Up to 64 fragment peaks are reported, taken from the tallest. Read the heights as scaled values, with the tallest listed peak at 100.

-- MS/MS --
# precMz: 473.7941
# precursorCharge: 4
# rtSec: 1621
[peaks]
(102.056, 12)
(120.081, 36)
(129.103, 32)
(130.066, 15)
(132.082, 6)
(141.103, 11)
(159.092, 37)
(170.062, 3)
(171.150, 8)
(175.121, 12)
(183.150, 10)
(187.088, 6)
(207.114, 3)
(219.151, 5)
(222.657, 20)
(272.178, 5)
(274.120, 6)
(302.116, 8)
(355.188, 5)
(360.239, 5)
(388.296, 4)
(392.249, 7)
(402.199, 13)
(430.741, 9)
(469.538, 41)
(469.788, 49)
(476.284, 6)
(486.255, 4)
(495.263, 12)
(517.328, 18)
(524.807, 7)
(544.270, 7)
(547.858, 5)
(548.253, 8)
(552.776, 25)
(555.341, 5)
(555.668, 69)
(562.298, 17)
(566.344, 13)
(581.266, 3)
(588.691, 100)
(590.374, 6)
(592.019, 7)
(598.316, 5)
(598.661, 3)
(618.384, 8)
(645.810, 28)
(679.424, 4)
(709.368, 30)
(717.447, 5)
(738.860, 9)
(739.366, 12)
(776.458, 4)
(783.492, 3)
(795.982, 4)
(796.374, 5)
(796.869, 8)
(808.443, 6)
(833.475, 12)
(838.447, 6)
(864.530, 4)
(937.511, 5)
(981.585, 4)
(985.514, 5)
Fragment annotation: 102.056 immonium E, 175.121 y1, 222.657 y3++, 392.249 y6++, 469.538 prec-NH3++++, 469.788 prec-NH3++++ iso1, 517.328 y13+++, 547.858 y9++, 555.341 b10++, 555.668 y14+++, 588.691 y15+++, 783.492 y6
ID: KVDELGRVVLPIELRR
Estimated probability: 90%
Modifications: none | Elemental formula: C84H150N26O23 | Calculated mass: 1891.1367 Da | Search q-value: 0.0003 | Protein: Antidote-toxin recognition MazE (DEACI_0504, A0A8S0X385) | Position in protein: 9-24 | Protein's organism: Acididesulfobacillus acetoxydans | Measured neutral mass: 1891.147 Da | Residues the ladder does not order: E4-R7, V8-L10, P11-E13, L14-R15
Probable co-eluting peptide: VVRPNIEEFVFSDGRK, 4+, precursor 473.76. Ions: 360.239 y3, 562.298 y5, 566.344 b5, 709.368 y6, 937.511 b8

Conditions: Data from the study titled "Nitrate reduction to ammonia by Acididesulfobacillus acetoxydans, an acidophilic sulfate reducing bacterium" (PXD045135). Sample species: Acididesulfobacillus acetoxydans. The sample: strain: DSM 29876; material: cells; medium: anoxic basal medium with glycerol and yeast extract; time: mid-exponential phase; treatment: sulfate as electron acceptor (20 mM sulfate). Digestion enzyme: trypsin. The fragmentation method was HCD, and the measurements were made on Orbitrap Exploris 480.